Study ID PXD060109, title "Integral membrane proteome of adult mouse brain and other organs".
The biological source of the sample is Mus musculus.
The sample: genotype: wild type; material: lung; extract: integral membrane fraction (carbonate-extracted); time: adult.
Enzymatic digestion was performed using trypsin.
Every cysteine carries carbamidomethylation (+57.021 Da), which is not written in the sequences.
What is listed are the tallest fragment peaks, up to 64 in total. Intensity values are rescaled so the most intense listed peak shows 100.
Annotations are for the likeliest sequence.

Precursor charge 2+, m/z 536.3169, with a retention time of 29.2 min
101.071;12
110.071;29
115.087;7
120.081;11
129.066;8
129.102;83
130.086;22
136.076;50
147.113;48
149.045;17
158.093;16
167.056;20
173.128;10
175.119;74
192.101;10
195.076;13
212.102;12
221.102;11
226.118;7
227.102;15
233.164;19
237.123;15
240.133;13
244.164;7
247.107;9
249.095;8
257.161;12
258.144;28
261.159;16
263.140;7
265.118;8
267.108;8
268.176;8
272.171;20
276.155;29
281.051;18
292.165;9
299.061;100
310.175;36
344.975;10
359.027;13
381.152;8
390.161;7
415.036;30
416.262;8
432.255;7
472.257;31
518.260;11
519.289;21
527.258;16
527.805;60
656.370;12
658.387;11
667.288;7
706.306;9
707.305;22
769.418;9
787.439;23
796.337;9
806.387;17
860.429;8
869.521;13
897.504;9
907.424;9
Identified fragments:
Imm-Q: 101.071
y1-NH3: 158.093
y1: 175.119
b2-NH3: 268.176
y3: 416.262
prec-NH3^2: 527.805
b5: 656.370
y5: 658.387
y6-H2O: 769.418
y6: 787.439
a7: 869.521
b7: 897.504
ID: KRELEQLR 95%
Formula: C45H82N16O14; Precursor error: -0.4 ppm; Explained intensity: 21%; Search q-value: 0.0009; Protein match: Plasmalemma vesicle-associated protein (Plvap, Q91VC4); Location: 366-373; Taxon: Mus musculus; Neutral mass: 1070.619 Da; Order taken from the database: K1-R2, L4-E5, Q6-L7